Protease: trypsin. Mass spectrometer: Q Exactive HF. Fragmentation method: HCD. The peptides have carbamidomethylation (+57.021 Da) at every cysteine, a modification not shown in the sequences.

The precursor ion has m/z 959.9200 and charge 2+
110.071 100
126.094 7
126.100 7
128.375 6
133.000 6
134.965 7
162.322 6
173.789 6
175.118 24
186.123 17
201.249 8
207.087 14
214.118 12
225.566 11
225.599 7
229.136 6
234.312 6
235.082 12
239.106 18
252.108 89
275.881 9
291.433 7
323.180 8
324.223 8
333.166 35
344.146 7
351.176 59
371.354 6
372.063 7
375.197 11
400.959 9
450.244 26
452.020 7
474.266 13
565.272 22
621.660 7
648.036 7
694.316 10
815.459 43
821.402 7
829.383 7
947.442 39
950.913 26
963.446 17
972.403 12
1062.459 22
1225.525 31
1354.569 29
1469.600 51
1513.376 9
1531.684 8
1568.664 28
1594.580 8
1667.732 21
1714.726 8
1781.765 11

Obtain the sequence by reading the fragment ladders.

Since the precursor at m/z 959.9200 has charge 2+, its neutral mass is 1917.825 Da.

With water plus a proton (19.018) as the starting point, the y ladder from the C-terminus reads:
y1 175.118: +156.100 = R
y3 375.197: +200.079 = maybe A + E; order not shown
y4 474.266: +99.069 = V
y? 947.442: +473.176 = an unread stretch
y? 1062.459: +115.017 = D
y? 1225.525: +163.066 = Y
y? 1354.569: +129.044 = E
y? 1469.600: +115.031 = D
y? 1568.664: +99.064 = V
y? 1667.732: +99.068 = V
y? 1781.765: +114.033 = N
Taking the last y ion from MH+ leaves 137.07 = H

b series | from N-terminus | start H+ (1.007):
b2 252.108: +251.101 = maybe H + N; order not shown
b3 351.176: +99.068 = V
b4 450.244: +99.068 = V
b5 565.272: +115.028 = D
b6 694.316: +129.044 = E
b8 972.403: +278.087 = maybe D + Y, or M + M(+15.99); order not shown

Partial sequence: HNVVDEYD(473.176 Da)V(200.079 Da)R.

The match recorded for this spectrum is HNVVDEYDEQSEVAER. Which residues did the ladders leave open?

473.176: EQSE, 473.176 by calculation
200.079: AE, 200.080 by calculation
Peptide mass: 1917.834 Da (calculated).

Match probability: 99%
Peak annotations:
- 110.07: imm(H)
- 175.12: y1
- 186.12: internal NV-CO
- 214.12: internal NV
- 235.08: b2-NH3
- 252.11: b2
- 323.18: a3
- 333.17: b3-H2O
- 344.15: internal VDE
- 351.18: b3
- 375.20: y3
- 450.24: b4
- 474.27: y4
- 565.27: b5
- 694.32: b6
- 947.44: y8
- 950.91: precursor-H2O(2+)
- 972.40: b8
- 1062.46: y9
- 1225.53: y10
- 1354.57: y11
- 1469.60: y12
- 1568.66: y13
- 1667.73: y14
- 1781.77: y15